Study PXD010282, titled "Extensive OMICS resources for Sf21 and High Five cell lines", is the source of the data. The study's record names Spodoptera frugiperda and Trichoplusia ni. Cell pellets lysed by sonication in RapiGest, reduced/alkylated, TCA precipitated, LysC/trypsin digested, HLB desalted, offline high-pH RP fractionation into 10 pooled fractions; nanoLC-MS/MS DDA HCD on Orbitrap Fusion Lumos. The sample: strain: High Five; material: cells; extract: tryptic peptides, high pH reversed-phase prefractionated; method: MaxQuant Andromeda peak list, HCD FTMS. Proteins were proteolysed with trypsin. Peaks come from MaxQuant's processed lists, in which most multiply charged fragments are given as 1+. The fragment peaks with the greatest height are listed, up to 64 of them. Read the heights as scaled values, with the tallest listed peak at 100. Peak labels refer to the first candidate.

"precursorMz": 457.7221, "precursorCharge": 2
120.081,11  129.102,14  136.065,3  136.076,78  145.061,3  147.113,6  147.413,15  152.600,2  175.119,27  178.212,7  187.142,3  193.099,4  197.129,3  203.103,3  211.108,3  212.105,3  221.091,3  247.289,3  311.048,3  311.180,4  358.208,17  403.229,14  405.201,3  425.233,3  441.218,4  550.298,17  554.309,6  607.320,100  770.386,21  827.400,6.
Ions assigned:
y1 +R	175.119
y3 +IN[+0.9840]	403.229
y4 +F	550.298
y5 +G	607.320
y6 +Y	770.386
y7 +G	827.400
b2 +SG	145.061
int GY-CO	193.099
int GY	221.091
F immonium	120.081
Y immonium	136.076
Putative IDs:
1. SGYGFIN[+0.9840]R | confident
PTMs: deamidation on N7
Monoisotopic mass: 913.4294 Da
Mass error: +0.3 ppm
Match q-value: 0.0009
Measured neutral mass: 913.430 Da
Order not fixed by the main ion series: I6-N7